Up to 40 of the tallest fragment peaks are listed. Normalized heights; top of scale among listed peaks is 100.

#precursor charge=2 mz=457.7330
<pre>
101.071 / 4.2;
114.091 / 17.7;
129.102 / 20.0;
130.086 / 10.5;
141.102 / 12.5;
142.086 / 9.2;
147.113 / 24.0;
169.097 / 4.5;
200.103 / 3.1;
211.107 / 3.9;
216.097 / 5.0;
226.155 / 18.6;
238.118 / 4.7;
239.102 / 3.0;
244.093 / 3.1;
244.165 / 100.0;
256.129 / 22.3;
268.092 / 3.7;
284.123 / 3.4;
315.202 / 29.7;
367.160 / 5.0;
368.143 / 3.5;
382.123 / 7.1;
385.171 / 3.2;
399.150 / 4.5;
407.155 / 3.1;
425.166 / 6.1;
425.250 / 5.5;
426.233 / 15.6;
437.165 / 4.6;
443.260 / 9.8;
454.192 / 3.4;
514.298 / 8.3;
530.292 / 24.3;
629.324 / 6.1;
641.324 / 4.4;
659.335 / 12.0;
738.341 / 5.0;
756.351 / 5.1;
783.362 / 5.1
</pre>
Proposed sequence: (fo)-LNESQAPK
Confidence: 75%
Assigned peaks: 244.165 = y2, 315.202 = y3, 530.292 = y5, 147.113 = y1, 256.129 = b2, 129.102 = y1-H2O, 226.155 = y2-H2O, 114.091 = a1, 426.233 = y4-NH3, 141.102 = internal-AP-CO, 659.335 = y6, 130.086 = y1-NH3, 443.260 = y4, 142.086 = b1, 425.250 = y4-H2O, 756.351 = y7-NH3, 367.160 = b3-H2O, 216.097 = internal-SQ, 238.118 = b2-H2O, 169.097 = internal-AP, 641.324 = y6-H2O, 101.071 = immonium Q, 368.143 = b3-NH3, 454.192 = b4-H2O, 385.171 = b3, 200.103 = internal-QA, 244.093 = internal-NE, 239.102 = b2-NH3

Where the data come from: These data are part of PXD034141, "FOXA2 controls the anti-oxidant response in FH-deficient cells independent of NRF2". This one is from Mus musculus. The sample: strain: Fh1fl/fl cell line; material: cells; genotype: wild type (Fh1 floxed); treatment: normal IgG pull-down; time: 48 hours culture; extract: RIME immunoprecipitation, on-bead tryptic digest. Digestion enzyme: trypsin. The instrument was Q Exactive HF, and the fragmentation method was HCD.